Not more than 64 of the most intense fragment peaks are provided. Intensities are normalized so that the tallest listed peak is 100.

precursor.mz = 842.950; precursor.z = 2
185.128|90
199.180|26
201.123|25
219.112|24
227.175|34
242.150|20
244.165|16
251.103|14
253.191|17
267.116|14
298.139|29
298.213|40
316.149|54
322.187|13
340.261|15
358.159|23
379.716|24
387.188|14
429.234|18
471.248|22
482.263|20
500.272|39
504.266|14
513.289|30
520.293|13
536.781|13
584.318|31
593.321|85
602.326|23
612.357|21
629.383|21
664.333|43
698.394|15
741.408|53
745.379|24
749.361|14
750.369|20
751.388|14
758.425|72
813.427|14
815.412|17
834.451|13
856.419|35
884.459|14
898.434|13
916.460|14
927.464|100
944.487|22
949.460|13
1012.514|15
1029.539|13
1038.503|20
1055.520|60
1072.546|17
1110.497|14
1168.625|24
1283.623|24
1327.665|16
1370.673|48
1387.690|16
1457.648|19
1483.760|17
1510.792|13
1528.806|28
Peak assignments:
m/z 185.128: b2
m/z 199.180: LL-CO internal
m/z 201.123: LS internal
m/z 227.175: LL internal
m/z 242.150: LQ internal
m/z 298.139: LSD-H2O internal
m/z 298.213: b3
m/z 316.149: LSD internal
m/z 429.234: LLSD internal
m/z 482.263: b5-H2O
m/z 500.272: b5
m/z 513.289: y4-NH3
m/z 536.781: y9++
m/z 584.318: y10-H2O++
m/z 593.321: y10++
m/z 612.357: y5-NH3
m/z 629.383: y5
m/z 741.408: b7
m/z 758.425: y6
m/z 834.451: prec-NH3++
m/z 856.419: y7-NH3
m/z 927.464: b9
m/z 944.487: y8
m/z 1038.503: b10-H2O
m/z 1055.520: y9-NH3
m/z 1072.546: y9
m/z 1283.623: y11-NH3
m/z 1370.673: y12-NH3
m/z 1387.690: y12
m/z 1483.760: y13-NH3
m/z 1510.792: b14
Rank 1: ALLSDLQADEVAQRR
Conf.: very strong
Other possibilities: -
Modifications: none
Elemental formula: C70H121N23O25
Theoretical neutral mass: 1683.8904 Da
Matched intensity: 65%
Cleavages seen: 8 of 14
Protein match: PDZ domain-containing protein (LMXM_12_1120, E9AP12)

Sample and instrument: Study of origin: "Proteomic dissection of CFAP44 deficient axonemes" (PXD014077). Material from Leishmania mexicana MHOM/GT/2001/U1103 was analysed. Sample conditions: strain: MHOM/GT/2001/U1103 Cas9 T7; material: flagellar skeletons (axonemes) of promastigotes; genotype: parental (Cas9 T7); extract: detergent- and salt-insoluble flagellar skeleton fraction. The peptides come from proteins digested with trypsin. Spectra were acquired by HCD fragmentation; the instrument was Q Exactive.